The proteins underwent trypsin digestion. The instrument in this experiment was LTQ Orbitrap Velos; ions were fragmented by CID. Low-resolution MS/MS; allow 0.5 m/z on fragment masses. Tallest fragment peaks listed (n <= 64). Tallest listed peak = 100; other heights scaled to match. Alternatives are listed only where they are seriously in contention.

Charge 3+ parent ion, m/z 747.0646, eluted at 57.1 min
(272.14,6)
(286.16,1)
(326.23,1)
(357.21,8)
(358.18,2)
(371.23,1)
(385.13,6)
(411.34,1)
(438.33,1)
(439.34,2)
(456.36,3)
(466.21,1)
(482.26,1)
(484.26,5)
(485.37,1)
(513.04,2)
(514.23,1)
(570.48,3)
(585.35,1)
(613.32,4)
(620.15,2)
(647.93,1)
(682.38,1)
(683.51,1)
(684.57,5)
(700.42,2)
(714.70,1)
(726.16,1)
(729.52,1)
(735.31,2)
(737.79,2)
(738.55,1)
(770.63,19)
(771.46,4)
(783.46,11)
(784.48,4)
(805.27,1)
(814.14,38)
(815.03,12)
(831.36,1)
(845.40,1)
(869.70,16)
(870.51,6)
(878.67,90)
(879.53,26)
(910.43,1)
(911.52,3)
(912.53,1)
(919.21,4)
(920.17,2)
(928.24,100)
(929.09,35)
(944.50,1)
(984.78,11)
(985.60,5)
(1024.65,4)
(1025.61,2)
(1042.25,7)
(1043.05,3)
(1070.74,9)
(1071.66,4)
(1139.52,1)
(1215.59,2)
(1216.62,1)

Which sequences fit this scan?
  VGDIVESGDEVDIKPGNALALK: near certain

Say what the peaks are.
272.14  b3
357.21  a4
385.13  b4
484.26  b5
485.37  b5 isotope
513.04  y10++
570.48  y11++
613.32  b6
620.15  y12++
684.57  y13++
770.63  y15++
783.46  y8
784.48  y8 isotope
814.14  y16++
869.70  y17-H2O++
878.67  y17++
911.52  y9
912.53  y9 isotope
928.24  y18++
984.78  y19++
1024.65  y10
1025.61  y10 isotope
1042.25  y20++
1070.74  y21++

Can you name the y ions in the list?
y8, y9, y10, y11, y12, y13, y15, y16, y17, y18, y19, y20 and y21.

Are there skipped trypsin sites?
No, none.

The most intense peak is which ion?
The signal at m/z 928.24 is annotated y18++: the last 18 residues (VESGDEVDIKPGNALALK), charge 2+.